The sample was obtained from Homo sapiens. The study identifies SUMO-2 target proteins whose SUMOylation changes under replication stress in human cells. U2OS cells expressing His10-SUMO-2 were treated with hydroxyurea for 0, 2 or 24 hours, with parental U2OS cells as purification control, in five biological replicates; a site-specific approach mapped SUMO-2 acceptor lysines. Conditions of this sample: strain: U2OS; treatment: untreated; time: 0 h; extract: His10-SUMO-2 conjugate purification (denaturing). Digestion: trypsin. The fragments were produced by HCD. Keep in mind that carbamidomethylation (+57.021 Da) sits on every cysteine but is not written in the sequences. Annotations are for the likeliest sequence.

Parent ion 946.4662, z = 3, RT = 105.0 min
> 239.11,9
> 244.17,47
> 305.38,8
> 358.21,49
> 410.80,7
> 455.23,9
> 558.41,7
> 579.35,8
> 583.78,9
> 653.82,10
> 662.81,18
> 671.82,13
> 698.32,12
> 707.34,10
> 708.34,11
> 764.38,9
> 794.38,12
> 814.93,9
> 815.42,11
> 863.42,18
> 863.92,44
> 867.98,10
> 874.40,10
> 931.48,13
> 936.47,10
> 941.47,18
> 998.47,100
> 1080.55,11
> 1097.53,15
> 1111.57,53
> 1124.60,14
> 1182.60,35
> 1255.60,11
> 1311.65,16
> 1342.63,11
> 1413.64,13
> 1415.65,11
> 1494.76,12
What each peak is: y2 at 244.17, y3 at 358.21, b11-H2O++ at 583.78, b13-H2O++ at 662.81, b13++ at 671.82, b14-H2O++ at 698.32, b14++ at 707.34, y6 at 794.38, b17++ at 863.92, y7 at 941.47, y8 at 998.47, b10 at 1097.53, y9 at 1111.57, y10 at 1182.60, y11 at 1311.65, b13 at 1342.63, b14 at 1413.64
Ranking:
1) THISSQNSELSSAALQ(+0.98)ALGFCLYNPK: low
2) THISSQNSELSSAALQALGFCLYNPK picked at isotope +1: very low
Protein match: Telomere-associated protein RIF1 (RIF1, Q5UIP0)